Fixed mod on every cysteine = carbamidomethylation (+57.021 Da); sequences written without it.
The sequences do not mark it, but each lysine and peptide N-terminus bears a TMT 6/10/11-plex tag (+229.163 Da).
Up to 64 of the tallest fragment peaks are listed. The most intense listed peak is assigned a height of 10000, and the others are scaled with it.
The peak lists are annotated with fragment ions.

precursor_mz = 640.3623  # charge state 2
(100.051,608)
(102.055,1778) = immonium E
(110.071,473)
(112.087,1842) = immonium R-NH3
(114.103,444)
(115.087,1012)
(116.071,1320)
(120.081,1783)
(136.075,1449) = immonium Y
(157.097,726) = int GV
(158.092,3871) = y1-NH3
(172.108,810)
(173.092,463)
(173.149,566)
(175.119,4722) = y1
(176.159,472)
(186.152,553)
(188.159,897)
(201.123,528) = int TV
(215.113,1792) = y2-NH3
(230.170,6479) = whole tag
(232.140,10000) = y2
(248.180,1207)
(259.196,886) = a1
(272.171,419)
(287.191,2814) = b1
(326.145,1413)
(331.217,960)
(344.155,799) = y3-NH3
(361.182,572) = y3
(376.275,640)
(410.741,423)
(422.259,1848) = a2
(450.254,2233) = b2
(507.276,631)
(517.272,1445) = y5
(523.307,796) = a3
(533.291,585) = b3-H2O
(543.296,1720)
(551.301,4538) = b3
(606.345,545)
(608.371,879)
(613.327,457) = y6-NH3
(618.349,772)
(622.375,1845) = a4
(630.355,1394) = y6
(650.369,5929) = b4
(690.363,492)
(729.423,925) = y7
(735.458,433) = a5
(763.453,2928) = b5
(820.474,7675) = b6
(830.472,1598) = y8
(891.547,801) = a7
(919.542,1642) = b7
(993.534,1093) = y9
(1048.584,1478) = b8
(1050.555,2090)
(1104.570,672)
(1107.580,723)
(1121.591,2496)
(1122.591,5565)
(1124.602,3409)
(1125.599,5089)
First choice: GYTVLGVEGR
Confidence in the match: 0.99
Competing matches: n/a
Mods: only the fixed ones
Chemical formula: C54[13C]4H95N14[15N]O17
Calculated mass: 1278.7135 Da
Backbone bonds with an ion: 9 of 9
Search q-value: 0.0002
Source protein: Fatty acid synthase (Fasn, P19096)
Location: 469-478
Organism: Mus musculus
Measured neutral mass: 1278.710 Da
Residues whose order the peaks leave open: none

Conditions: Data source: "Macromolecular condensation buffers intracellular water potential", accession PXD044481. Sample organism: Mus musculus. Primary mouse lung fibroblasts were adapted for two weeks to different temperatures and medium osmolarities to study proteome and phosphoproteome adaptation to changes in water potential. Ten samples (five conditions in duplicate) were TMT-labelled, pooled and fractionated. Recorded for this sample: material: primary lung fibroblasts; tmt channels: control, hypoosmotic, hyperosmotic, low temperature, high temperature (duplicates) mixed in one run. Peptides were generated by digestion with trypsin. These are HCD spectra acquired on Q Exactive.